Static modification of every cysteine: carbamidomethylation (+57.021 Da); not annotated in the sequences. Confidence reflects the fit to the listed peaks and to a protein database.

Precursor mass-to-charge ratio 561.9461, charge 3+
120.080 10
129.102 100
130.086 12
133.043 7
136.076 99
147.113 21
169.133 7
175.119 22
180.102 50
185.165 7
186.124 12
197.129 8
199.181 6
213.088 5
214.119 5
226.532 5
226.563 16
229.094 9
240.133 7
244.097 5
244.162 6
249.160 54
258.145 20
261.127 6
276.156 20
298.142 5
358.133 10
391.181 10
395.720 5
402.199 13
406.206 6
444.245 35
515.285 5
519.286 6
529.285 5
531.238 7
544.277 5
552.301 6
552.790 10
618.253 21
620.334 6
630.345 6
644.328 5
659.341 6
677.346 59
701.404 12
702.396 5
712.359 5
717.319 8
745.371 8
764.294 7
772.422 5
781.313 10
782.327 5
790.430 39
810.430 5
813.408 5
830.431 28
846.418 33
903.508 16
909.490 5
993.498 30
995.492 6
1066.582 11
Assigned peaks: 147.113 y1, 276.156 y2, 391.181 y3, 519.286 y4, 620.334 y5, 677.346 y6, 790.430 y7, 395.720 y7²⁺, 903.508 y8, 1066.582 y9, 712.359 y12²⁺, 261.127 b2, 618.253 b5, 781.313 b6, 129.102 y1-H2O, 130.086 y1-NH3, 258.145 y2-H2O, 659.341 y6-H2O, 772.422 y7-H2O, 197.129 b2-CH4SO, 717.319 b6-CH4SO, 764.294 b6-NH3, 358.133 int(NNE), 402.199 int(GTKD), 136.076 imm Y
Leading candidate: LM(ox)NNEYLIGTKDEK 99%
Modified residues: oxidation on M2; Calculated mass: 1682.8185 Da; Explained intensity: 53%; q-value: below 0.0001; From protein: PAS domain S-box (Ferpe_1899, H9UEK5); Position in protein: 161-174; Species: Fervidobacterium pennivorans; Termini: one end was not made by the enzyme

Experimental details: Derived from Fervidobacterium pennivorans DSM 9078. Sample conditions: strain: DSM 9078; genome: CP003260. Protease used: trypsin. Which instrument? Orbitrap Exploris 480.